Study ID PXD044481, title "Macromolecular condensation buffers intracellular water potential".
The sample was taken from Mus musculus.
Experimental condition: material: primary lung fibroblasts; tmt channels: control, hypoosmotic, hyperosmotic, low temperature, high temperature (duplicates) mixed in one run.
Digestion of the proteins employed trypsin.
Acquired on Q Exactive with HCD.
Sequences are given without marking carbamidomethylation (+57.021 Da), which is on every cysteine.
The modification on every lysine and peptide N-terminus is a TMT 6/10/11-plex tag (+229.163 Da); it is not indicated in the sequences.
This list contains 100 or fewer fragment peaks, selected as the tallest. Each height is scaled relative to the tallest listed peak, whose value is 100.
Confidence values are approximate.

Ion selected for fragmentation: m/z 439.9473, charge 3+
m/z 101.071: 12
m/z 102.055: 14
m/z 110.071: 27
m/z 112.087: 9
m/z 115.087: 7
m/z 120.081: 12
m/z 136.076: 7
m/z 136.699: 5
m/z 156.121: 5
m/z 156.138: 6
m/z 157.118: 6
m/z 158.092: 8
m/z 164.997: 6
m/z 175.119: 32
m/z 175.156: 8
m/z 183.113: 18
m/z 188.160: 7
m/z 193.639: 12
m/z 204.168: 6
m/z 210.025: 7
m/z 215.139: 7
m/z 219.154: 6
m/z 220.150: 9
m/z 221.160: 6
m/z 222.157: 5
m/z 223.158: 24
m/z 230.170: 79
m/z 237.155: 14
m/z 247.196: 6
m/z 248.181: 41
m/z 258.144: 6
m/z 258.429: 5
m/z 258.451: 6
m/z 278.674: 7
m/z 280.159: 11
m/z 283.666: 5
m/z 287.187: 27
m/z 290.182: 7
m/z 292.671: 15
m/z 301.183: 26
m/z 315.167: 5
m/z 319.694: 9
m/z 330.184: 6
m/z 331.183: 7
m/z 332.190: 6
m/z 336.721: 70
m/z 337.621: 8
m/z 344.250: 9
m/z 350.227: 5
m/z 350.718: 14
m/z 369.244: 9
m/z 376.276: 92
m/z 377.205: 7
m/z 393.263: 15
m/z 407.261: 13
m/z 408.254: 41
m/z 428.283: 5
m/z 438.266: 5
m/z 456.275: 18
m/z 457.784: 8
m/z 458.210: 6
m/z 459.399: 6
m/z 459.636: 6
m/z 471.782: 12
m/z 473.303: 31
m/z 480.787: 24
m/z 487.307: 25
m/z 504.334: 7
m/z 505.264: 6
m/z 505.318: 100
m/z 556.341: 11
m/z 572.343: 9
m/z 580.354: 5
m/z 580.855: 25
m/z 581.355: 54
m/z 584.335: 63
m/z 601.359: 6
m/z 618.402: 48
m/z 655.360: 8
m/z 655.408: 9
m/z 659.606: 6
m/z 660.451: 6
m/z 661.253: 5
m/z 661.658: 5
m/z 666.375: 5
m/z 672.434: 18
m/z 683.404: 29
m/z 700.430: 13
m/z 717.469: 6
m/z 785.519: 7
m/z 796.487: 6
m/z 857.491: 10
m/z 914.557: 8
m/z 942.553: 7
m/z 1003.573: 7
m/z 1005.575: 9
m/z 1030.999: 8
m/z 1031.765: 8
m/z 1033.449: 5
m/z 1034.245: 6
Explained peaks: 376.28 is y1 +K | 505.32 is y2 +E | 618.40 is y3 +I | 717.47 is y4 +V | 193.64 is b1++ +R | 473.30 is b2 +S | 237.16 is b2++ | 601.36 is b3 +Q | 301.18 is b3++ | 700.43 is b4 +V | 350.72 is b4++ | 407.26 is b5++ +I | 942.55 is b6 +E | 471.78 is b6++ | 487.31 is y2-H2O | 914.56 is y6-H2O | 456.28 is b2-NH3 | 584.34 is b3-NH3 | 292.67 is b3-NH3++ | 683.40 is b4-NH3 | 796.49 is b5-NH3 | 672.43 is a4 | 315.17 is internal SQV | 101.07 is Q immonium | 102.06 is E immonium | 112.09 is R-NH3 immonium | 230.17 is whole tag
Ranked matches:
* RSQVIEK, 99%
Mods: only the fixed ones | Precursor error: +1.4 ppm | Cleavages seen: 6 of 6 | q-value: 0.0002